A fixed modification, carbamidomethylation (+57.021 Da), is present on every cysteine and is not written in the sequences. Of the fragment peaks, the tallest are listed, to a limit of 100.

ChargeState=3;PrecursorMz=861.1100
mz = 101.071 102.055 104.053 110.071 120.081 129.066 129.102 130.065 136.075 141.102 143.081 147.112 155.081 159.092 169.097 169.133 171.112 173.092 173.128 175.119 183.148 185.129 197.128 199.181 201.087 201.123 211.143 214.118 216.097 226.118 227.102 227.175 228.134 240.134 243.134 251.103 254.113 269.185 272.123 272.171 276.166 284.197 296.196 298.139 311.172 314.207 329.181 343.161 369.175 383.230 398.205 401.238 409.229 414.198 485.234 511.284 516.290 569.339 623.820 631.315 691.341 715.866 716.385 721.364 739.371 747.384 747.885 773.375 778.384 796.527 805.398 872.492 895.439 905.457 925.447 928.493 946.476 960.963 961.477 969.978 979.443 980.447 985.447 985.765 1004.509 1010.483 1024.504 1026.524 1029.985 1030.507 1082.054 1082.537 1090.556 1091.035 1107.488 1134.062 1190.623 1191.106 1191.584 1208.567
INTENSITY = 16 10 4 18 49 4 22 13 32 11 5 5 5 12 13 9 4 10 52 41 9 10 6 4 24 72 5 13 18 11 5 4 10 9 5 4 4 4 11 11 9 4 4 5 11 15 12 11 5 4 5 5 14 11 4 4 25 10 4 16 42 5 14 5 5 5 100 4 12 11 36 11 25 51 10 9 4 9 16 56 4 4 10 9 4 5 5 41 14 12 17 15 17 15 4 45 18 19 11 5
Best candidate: SLLSQLESLDLPGYCPLREPHR isolated at M+1 0.90
Chemical formula: C113H182N32O35S
Explained intensity: 53%
Observed mass: 2580.308 Da (M+1 peak)
Order not fixed by the main ion series: S1-L2, S8-L9, P12-E19, P20-H21
Identified fragments:
101.071: immonium Q
102.055: immonium E
110.071: immonium H
136.075: immonium Y
155.081: internal PG
173.128: a2
175.119: y1
183.148: internal LP-CO
199.181: internal LL-CO
201.123: b2
211.143: internal LP
216.097: internal SQ
227.102: internal EP
227.175: internal LL
243.134: internal LE
296.196: b3-H2O
311.172: internal LSQ-H2O
314.207: b3
329.181: internal LSQ
383.230: b4-H2O
401.238: b4
409.229: y3
511.284: b5-H2O
691.341: y11++
739.371: y12-NH3++
747.885: y12++
805.398: y13++
905.457: y15++
960.963: y16-H2O++
969.978: y16++
1026.524: y17++
1090.556: y18++
1134.062: y19++

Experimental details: Taxonomy: Homo sapiens. Proteins were digested with trypsin. Fragmented using HCD.